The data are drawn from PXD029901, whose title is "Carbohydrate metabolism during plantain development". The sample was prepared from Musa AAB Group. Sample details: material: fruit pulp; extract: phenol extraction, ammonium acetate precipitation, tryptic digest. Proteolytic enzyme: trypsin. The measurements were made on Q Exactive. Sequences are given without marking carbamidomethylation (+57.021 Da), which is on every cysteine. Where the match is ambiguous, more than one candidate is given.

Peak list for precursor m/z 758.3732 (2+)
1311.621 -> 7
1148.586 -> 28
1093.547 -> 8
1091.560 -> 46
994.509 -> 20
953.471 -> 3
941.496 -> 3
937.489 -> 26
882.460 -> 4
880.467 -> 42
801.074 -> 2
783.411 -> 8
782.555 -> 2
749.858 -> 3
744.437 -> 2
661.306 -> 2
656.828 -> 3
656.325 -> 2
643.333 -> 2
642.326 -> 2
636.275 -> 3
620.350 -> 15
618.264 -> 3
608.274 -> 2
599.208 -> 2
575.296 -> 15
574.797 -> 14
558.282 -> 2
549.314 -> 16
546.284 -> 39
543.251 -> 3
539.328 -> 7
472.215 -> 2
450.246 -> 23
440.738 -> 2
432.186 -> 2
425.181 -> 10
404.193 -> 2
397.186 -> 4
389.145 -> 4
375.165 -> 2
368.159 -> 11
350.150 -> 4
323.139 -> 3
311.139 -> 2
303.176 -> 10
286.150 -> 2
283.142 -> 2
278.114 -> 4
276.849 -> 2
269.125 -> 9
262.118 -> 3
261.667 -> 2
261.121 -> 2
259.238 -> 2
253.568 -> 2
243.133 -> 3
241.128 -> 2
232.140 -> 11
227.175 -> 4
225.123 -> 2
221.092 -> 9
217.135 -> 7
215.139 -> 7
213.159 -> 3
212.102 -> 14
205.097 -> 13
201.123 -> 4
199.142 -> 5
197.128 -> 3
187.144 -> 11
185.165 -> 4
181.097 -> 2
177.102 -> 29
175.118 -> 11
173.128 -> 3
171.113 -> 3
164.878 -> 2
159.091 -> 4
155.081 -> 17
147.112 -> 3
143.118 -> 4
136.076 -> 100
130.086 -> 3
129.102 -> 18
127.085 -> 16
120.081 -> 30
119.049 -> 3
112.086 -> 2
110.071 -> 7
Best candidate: GFYGPGGPYAVFAGR
Confidence: almost certain
Monoisotopic mass: 1514.7306 Da
Precursor mass error: +0.8 ppm
Bond coverage: 13 of 14
Order not shown by the fragments: G1-F2
Annotation: 112.086 is immonium R-NH3, 120.081 is immonium F, 127.085 is internal GP-CO, 136.076 is immonium Y, 143.118 is internal AV-CO, 155.081 is internal GP, 171.113 is internal AV, 175.118 is y1, 177.102 is a2, 205.097 is b2, 212.102 is internal GPG, 221.092 is internal YG, 232.140 is y2, 261.121 is internal PY, 269.125 is internal GPGG, 283.142 is internal FY-CO, 286.150 is y3-NH3, 303.176 is y3, 311.139 is internal FY, 350.150 is b3-H2O, 368.159 is b3, 375.165 is internal YGPG, 397.186 is a4, 425.181 is b4, 440.738 is y8^2+, 450.246 is y4, 472.215 is internal PGGPY, 543.251 is internal PGGPYA, 546.284 is y11^2+, 549.314 is y5, 574.797 is y12^2+, 575.296 is y12^2+ isotope, 618.264 is b7-H2O, 620.350 is y6, 636.275 is b7, 656.325 is y13^2+, 656.828 is y13^2+ isotope, 749.858 is p-NH3^2+, 783.411 is y7, 880.467 is y8, 937.489 is y9, 994.509 is y10, 1091.560 is y11, 1148.586 is y12